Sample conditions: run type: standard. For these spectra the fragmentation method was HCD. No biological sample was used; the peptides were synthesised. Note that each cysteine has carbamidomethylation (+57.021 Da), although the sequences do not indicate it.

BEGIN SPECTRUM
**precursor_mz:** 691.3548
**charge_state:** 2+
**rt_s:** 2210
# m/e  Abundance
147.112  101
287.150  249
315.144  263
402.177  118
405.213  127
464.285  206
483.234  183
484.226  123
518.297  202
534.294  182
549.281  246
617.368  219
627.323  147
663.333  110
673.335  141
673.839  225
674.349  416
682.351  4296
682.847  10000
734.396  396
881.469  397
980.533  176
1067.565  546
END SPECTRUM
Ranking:
* QWSVFGKTLCR - 0.99
Elemental formula: C62H96N18O16S; Theoretical neutral mass: 1380.6972 Da; Precursor error: -1.6 ppm; Measured neutral mass: 1380.695 Da
Identified fragments: prec-NH3(2+) 682.847, prec-H2O(2+) 682.351, y9 1067.565, y7 881.469, y6 734.396, b2 315.144, a2 287.150, y4 549.281, b4-H2O 483.234, y8 980.533, y10(2+) 627.323, b3 402.177